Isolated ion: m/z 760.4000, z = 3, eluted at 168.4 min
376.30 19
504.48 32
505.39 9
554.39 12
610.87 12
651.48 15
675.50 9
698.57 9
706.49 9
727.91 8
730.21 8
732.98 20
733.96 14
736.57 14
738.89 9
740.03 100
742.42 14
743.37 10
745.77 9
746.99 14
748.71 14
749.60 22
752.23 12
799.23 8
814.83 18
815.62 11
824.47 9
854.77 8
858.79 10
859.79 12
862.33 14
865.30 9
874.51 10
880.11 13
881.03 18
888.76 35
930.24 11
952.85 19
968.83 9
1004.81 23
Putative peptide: WSFVYVFHTLGQYFQK(+229.16)
Conf.: confident
Formula: C111[13C]4H156N23[15N]O25; Calculated mass: 2278.1778 Da; Precursor error: +0.2 ppm; Protein's organism: Mus musculus; Neutral mass: 2278.178 Da
What each peak is: y1 at 376.30; y2 at 504.48; y2 iso1 at 505.39; y3 at 651.48; y10^2 at 749.60; y11^2 at 799.23; b14^2 at 888.76; y13^2 at 930.24; b15^2 at 952.85

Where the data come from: Sample organism: Mus musculus. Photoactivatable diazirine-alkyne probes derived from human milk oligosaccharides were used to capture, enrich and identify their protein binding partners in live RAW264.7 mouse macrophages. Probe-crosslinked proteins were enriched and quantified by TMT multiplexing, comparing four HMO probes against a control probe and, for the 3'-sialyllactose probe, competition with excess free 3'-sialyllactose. Sample details: strain: RAW 264.7; material: macrophage cells; extract: streptavidin enrichment of probe-crosslinked proteins. Digest: trypsin. Fragmentation was done with CID. The fragment scans are low resolution (about ±0.5 m/z).